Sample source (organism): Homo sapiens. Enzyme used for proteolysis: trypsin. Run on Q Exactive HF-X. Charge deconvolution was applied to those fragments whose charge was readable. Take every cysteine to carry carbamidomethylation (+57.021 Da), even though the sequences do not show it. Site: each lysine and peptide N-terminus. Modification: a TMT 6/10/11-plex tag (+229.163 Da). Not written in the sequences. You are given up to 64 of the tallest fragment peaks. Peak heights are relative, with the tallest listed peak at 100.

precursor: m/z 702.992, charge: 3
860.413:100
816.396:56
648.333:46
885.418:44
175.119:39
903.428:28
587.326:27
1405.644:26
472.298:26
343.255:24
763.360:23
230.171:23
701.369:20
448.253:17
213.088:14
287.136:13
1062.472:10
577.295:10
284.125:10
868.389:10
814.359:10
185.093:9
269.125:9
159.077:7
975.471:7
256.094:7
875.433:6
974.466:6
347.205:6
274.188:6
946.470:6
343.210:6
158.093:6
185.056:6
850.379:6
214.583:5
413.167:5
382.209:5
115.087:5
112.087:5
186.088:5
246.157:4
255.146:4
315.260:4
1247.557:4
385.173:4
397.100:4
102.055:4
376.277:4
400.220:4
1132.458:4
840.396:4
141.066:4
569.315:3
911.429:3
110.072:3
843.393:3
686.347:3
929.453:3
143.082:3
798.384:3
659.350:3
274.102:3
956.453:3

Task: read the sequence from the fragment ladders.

The precursor at m/z 702.992, charge 3+, has a neutral mass of 2105.954 Da.

y series, read from the C-terminus, starting from water plus a proton (19.018):
y1 175.119: +156.101 = R
y2 246.157: +71.038 = A
y3 347.205: +101.048 = T
y4 448.253: +101.048 = T
y5 577.295: +129.042 = E
y6 648.333: +71.038 = A
y7 763.360: +115.027 = D
y8 860.413: +97.053 = P
y10 1062.472: +202.059 = tentatively A + M, or D + S, order unknown
Subtract the last y ion from the whole peptide (MH+): 1044.49 = a stretch of undetermined residues

From the N-terminus, the b series, with one proton (1.007) as its origin:
b1 343.255: +342.248 = L/I with the terminal +229.16
b2 472.298: +129.043 = E
b3 587.326: +115.028 = D
b4 701.369: +114.043 = N
b5 816.396: +115.027 = D
b6 903.428: +87.032 = S
b7 974.466: +71.038 = A
b? 1247.557: +273.091 = a stretch of undetermined residues

Joining the ladders at b 974.466 and y 1062.472: 71.03 = A

From these steps alone: LEDNDSAA<gap 202.059>PDAETTAR. Read L as L or I.

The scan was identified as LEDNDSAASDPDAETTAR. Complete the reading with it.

SD weighs 202.059, for the gap of 202.059.
Calculated mass 2105.955 Da; observed 2105.954 Da.

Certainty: 0.99
Matched peaks: immonium E at 102.055; immonium R-NH3 at 112.087; internal AA-CO at 115.087; internal SA-H2O at 141.066; internal AA at 143.082; y1-NH3 at 158.093; internal SA at 159.077; y1 at 175.119; internal DP-CO at 185.093; internal DP at 213.088; intact tag at 230.171; y2 at 246.157; internal DSA-H2O at 256.094; internal DSA at 274.102; internal PDA at 284.125; a1 at 315.260; b1 at 343.255; y3 at 347.205; internal PDAE at 413.167; y4 at 448.253; b2 at 472.298; b3-H2O at 569.315; y5 at 577.295; b3 at 587.326; y6 at 648.333; b4 at 701.369; y7 at 763.360; b5-H2O at 798.384; b5 at 816.396; y8-NH3 at 843.393; y8 at 860.413; a6 at 875.433; b6-H2O at 885.418; b6 at 903.428; a7 at 946.470; b7-H2O at 956.453; b7 at 974.466; b7 13C at 975.471; y10 at 1062.472; b10 at 1247.557